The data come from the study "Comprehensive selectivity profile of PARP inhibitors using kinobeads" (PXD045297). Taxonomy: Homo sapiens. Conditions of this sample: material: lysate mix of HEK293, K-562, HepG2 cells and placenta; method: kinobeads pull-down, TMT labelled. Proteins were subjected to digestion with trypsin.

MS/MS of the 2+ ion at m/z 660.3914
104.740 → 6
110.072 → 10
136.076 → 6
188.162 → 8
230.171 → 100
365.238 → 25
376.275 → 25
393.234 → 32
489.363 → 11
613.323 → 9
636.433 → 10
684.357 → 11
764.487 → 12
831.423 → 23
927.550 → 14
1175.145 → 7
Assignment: [TMT6plex]-YYGAFIK[TMT6plex] - 0.99
Mods: a TMT 6/10/11-plex tag on the N-terminus and a TMT 6/10/11-plex tag on K7
Elemental formula: C60[13C]8H100N10[15N]2O14
Intensity explained: 90%
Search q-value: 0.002
Marked peaks:
104.740 → 6 (none)
110.072 → 10 (none)
136.076 → 6 (Y immonium)
188.162 → 8 (none)
230.171 → 100 (cleaved tag)
365.238 → 25 (a1)
376.275 → 25 (y1)
393.234 → 32 (b1)
489.363 → 11 (y2)
613.323 → 9 (b3)
636.433 → 10 (y3)
684.357 → 11 (b4)
764.487 → 12 (y5)
831.423 → 23 (b5)
927.550 → 14 (y6)
1175.145 → 7 (none)